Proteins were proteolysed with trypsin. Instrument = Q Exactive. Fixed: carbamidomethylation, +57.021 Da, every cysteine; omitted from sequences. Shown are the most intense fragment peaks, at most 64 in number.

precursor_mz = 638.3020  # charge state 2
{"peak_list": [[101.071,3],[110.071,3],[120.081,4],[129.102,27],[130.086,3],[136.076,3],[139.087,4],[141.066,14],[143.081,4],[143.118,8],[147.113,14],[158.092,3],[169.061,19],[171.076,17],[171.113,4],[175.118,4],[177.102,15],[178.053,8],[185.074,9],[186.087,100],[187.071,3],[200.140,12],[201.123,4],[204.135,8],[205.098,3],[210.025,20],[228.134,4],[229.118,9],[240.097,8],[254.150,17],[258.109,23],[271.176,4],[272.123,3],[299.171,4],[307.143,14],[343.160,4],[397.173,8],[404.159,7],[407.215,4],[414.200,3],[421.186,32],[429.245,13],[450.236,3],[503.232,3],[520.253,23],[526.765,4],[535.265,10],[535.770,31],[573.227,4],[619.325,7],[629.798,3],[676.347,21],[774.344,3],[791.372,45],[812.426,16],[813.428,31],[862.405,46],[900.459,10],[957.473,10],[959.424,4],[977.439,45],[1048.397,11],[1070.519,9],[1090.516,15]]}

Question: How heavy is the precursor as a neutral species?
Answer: The value is 1274.589 Da, the product of (m/z − 1.00728) and 2.

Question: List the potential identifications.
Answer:
* ANIDAN(deam)GVVNCK [99%]

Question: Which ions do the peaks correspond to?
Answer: 186.087 is b2 | 862.405 is y8 | 977.439 is y9 | 791.372 is y7 | 421.186 is y3 | 129.102 is y1-H2O | 520.253 is y4 | 676.347 is y6 | 169.061 is b2-NH3 | 1090.516 is y10 | 307.143 is y2 | 147.113 is y1 | 200.140 is internal NI-CO | 229.118 is internal ID | 397.173 is b4-NH3 | 404.159 is y3-NH3 | 619.325 is y5 | 228.134 is internal NI | 201.123 is internal ID-CO | 959.424 is y9-H2O | 299.171 is b3 | 343.160 is internal NID | 271.176 is a3 | 503.232 is y4-NH3 | 774.344 is y7-NH3 | 272.123 is internal N(deam)GV | 187.071 is internal DA | 130.086 is y1-NH3 | 158.092 is a2 | 414.200 is b4 | 629.798 is prec-NH3++

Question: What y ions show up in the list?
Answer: y1, y2, y3, y4, y5, y6, y7, y8, y9 and y10.